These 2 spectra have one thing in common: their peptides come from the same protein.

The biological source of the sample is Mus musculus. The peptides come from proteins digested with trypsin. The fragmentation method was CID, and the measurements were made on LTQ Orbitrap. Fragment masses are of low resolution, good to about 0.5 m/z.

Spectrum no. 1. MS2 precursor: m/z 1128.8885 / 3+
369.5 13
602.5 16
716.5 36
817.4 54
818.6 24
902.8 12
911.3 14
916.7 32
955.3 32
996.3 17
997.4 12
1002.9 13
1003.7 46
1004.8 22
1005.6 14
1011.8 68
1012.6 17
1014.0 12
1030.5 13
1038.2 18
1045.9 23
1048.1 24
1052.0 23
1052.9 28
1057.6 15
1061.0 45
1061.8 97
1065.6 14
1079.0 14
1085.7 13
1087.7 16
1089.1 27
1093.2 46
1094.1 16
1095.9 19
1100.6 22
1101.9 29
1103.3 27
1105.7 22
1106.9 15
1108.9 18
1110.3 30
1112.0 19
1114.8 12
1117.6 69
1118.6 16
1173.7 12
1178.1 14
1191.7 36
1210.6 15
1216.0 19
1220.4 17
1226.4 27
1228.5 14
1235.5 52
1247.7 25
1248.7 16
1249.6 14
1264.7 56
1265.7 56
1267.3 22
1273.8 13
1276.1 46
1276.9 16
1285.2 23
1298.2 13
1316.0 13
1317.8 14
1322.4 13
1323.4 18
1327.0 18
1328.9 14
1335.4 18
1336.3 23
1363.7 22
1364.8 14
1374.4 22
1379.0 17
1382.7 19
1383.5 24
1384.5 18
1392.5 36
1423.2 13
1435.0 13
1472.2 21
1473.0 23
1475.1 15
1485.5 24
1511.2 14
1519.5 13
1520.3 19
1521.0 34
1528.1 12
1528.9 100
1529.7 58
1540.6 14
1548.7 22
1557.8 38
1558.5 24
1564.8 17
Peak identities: {"602.5": "y5", "716.5": "y6", "817.4": "y7", "818.6": "y7 isotope", "911.3": "y16²⁺", "916.7": "y8", "955.3": "b16²⁺", "996.3": "y18²⁺", "1003.7": "y9", "1004.8": "y9 isotope", "1011.8": "b17²⁺", "1061.0": "b18²⁺ or y19²⁺", "1100.6": "y10-NH3", "1105.7": "b9", "1106.9": "b9 isotope", "1117.6": "y10", "1118.6": "y10 isotope", "1191.7": "b20²⁺", "1235.5": "b21²⁺", "1247.7": "b10-H2O or y11-NH3", "1264.7": "y11", "1335.4": "b23²⁺", "1363.7": "y12", "1364.8": "y12 isotope", "1392.5": "b24²⁺", "1472.2": "b25²⁺", "1528.9": "b26²⁺", "1564.8": "b13"}
Best hit: LEWIQAHVQC[+57.0215]EGLSEQLVFNSVTNC[+57.0215]LGPR
Chance of being right: 0.99

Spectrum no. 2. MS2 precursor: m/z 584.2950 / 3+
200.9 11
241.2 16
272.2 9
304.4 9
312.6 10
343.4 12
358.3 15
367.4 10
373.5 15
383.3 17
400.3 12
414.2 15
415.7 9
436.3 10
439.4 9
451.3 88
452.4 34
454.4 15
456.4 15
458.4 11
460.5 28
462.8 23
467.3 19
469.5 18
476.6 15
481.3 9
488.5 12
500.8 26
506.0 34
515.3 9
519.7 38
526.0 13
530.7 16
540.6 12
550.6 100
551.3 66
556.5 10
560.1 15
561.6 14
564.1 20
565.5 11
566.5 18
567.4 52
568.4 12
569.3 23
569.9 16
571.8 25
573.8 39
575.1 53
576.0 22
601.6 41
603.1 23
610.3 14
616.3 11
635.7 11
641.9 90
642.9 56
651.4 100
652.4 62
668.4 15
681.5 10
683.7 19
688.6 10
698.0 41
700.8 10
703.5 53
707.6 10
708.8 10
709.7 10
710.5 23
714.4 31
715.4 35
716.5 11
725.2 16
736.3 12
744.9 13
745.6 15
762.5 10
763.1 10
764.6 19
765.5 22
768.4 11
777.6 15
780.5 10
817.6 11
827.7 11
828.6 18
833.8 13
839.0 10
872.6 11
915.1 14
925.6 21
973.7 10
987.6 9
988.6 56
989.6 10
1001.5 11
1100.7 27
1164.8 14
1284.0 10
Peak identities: {"304.4": "y2", "358.3": "b3", "414.2": "b7²⁺", "451.3": "y3", "452.4": "y3 isotope", "462.8": "y7²⁺", "519.7": "y8²⁺", "550.6": "y4 or b9²⁺", "601.6": "b10²⁺", "641.9": "b11-H2O²⁺", "651.4": "y5", "714.4": "b6", "715.4": "b12-H2O²⁺", "764.6": "y6", "987.6": "b8", "1100.7": "b9"}
Best hit: DLEQEVLC[+57.0215]ITVFER
Chance of being right: 0.99

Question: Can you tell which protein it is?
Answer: Intersectin-1 (Itsn1, Q9Z0R4).